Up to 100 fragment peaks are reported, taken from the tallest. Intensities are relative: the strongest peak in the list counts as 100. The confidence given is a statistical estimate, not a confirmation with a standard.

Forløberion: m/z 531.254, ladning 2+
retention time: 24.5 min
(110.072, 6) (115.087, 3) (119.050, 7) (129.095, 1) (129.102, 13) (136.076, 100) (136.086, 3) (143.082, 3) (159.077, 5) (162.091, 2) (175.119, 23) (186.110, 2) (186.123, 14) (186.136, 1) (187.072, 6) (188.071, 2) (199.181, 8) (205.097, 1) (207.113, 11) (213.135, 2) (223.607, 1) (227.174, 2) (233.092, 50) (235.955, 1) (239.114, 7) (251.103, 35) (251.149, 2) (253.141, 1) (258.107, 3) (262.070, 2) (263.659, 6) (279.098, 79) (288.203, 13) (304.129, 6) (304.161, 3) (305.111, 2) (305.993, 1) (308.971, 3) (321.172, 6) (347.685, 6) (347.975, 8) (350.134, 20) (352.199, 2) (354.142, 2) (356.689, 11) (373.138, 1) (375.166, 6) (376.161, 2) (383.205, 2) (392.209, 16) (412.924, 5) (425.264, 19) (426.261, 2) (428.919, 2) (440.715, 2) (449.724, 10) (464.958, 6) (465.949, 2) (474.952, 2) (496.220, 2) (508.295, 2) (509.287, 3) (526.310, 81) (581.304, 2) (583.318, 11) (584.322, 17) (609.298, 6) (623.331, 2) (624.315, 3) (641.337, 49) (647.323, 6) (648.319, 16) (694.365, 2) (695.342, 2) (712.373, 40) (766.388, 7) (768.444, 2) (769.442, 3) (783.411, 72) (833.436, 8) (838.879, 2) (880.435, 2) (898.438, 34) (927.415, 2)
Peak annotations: y1 = 175.119; y2 = 288.203; y3 = 425.264; y4 = 526.310; y4++ = 263.659; y5 = 641.337; y5++ = 321.172; y6 = 712.373; y6++ = 356.689; y7 = 783.411; y7++ = 392.209; y8 = 898.438; y8++ = 449.724; b2 = 279.098; b3 = 350.134; y4-H2O = 508.295; y4-NH3 = 509.287; y5-H2O = 623.331; y5-NH3 = 624.315; y6-H2O = 694.365; y6-NH3 = 695.342; y6-H2O++ = 347.685; y7-NH3 = 766.388; y7-H2O++ = 383.205; y8-H2O = 880.435; y8-H2O++ = 440.715; a2 = 251.103; internal-AA-CO = 115.087; internal-AA = 143.082; internal-DA-CO = 159.077; internal-DA = 187.072; internal-TH = 239.114; internal-HL = 251.149; internal-DAA = 258.107; internal-THL = 352.199; internal-DTH = 354.142; internal-DAAD = 373.138; immonium H = 110.072; immonium Y = 136.076
Putative peptide: YDAADTHLR [confident, 99%]
Mods: none | Formula: C45H68N14O16 | Monoisotopic mass: 1060.4938 Da | Explained intensity: 73% | From protein: Guanidinoacetate N-methyltransferase (GAMT, Q14353) | Precursor neutral mass: 1060.493 Da | Order not fixed by the main ion series: none

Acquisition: Sample organism: Homo sapiens. Fragmentation type: HCD.